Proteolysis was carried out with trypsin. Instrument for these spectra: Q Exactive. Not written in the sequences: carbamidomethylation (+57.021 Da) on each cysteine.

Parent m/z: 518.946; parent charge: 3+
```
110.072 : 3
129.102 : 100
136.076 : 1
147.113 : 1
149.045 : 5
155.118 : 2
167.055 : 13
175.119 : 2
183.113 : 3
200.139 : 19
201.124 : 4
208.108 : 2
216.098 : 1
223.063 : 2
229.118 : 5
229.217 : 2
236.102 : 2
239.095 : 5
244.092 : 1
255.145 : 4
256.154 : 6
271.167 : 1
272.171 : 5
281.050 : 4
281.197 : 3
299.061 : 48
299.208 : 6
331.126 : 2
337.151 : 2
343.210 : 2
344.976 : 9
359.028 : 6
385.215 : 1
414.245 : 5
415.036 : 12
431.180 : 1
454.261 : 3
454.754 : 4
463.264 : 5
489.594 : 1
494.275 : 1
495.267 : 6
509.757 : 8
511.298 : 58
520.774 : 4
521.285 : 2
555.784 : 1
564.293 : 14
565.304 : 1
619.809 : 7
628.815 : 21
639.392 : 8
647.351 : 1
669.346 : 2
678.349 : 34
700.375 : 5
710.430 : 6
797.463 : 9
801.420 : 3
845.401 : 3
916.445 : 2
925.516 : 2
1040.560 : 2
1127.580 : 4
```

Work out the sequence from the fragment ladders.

The precursor is at m/z 518.946, its charge is 3+, and its neutral mass is 1553.816 Da.

y series, reading in from the C-terminus, initial value water plus a proton (19.018):
y1 175.119: +156.101 = R
y2 272.171: +97.052 = P
y3 343.210: +71.039 = A
y4 414.245: +71.035 = A
y5 511.298: +97.053 = P
y6 639.392: +128.094 = K
y7 710.430: +71.038 = A
y8 797.463: +87.033 = S
y9 925.516: +128.053 = Q
y11 1127.580: +202.064 = a gap, perhaps A + M, or D + S
Delta mass, final y ion to intact peptide (MH+): 427.24 = a stretch that the mass alone does not identify

Here is the b series, read from the N-terminus and starting from a proton (1.007):
b2 200.139: +199.132 = a gap, perhaps A + K
b3 299.208: +99.069 = V
b(n) 845.401: +546.193 = a stretch that the mass alone does not identify
b(n) 916.445: +71.044 = A

Given the precursor mass, the b ion at 299.208 and the y ion at 1127.580 break bonds that are 129.04 apart: E

These steps get as far as {199.132}VE{202.064}QSAKPAAPR, leaving the gaps open.

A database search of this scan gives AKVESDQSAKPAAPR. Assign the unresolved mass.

- AK: calculated 199.132, observed 199.132
- SD: calculated 202.059, observed 202.064
Calculated mass 1553.816 Da; observed 1553.816 Da.

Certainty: 99%
Peak annotations:
y(1) 175.119
b(2)-NH3 183.113
b(2) 200.139
int VE-CO 201.124
int QS 216.098
int VE 229.118
int DQ 244.092
y(2)-NH3 255.145
y(5)++ 256.154
y(2) 272.171
b(3)-H2O 281.197
b(3) 299.208
int SDQ 331.126
y(3) 343.210
y(4) 414.245
int VESD 431.180
y(9)-H2O++ 454.261
y(9)-NH3++ 454.754
y(9)++ 463.264
y(5)-NH3 494.275
y(14)+++ 495.267
y(5) 511.298
y(10)++ 520.774
y(11)-NH3++ 555.784
y(11)++ 564.293
y(12)-H2O++ 619.809
y(12)++ 628.815
y(6) 639.392
y(13)-H2O++ 669.346
y(13)++ 678.349
y(7) 710.430
y(8) 797.463
b(8) 845.401
b(9) 916.445
y(9) 925.516
y(11) 1127.580